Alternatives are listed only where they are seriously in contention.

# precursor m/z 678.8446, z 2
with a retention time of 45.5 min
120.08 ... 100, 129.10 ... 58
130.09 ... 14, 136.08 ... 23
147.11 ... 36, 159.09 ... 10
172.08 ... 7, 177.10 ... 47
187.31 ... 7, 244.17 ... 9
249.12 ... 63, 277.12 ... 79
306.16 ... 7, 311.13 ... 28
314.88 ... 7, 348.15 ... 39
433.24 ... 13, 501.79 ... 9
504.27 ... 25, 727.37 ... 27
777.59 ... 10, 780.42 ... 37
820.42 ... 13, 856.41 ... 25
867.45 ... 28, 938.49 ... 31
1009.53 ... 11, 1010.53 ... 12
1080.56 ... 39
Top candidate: FEAAASYLANATK
Confidence: 0.99
Elemental formula: C61H93N15O20 | Cleavages seen: 8 of 12 | Protein: SAGA complex subunit SGF73 (SGF73, P53165) | Neutral mass: 1355.675 Da
Fragment annotation: [(120.08, "immonium F"), (129.10, "y(1)-H2O"), (130.09, "y(1)-NH3"), (136.08, "immonium Y"), (147.11, "y(1)"), (249.12, "a(2)"), (277.12, "b(2)"), (348.15, "b(3)"), (433.24, "y(4)"), (504.27, "y(5)"), (780.42, "y(7)"), (867.45, "y(8)"), (938.49, "y(9)"), (1009.53, "y(10)"), (1010.53, "y(10) 13C"), (1080.56, "y(11)")]

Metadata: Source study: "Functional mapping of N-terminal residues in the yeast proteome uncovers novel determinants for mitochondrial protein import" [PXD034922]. Sample source (organism): Saccharomyces cerevisiae. Sample details: strain: BY4741; material: cells; genotype: NAT3-protein A tagged; treatment: bait Nat3p (NatB); extract: IgG affinity purification of translating ribosomes (sel-TRAP). Proteolytic enzyme: trypsin. The mass spectrometer used was Q Exactive, with HCD as the fragmentation method.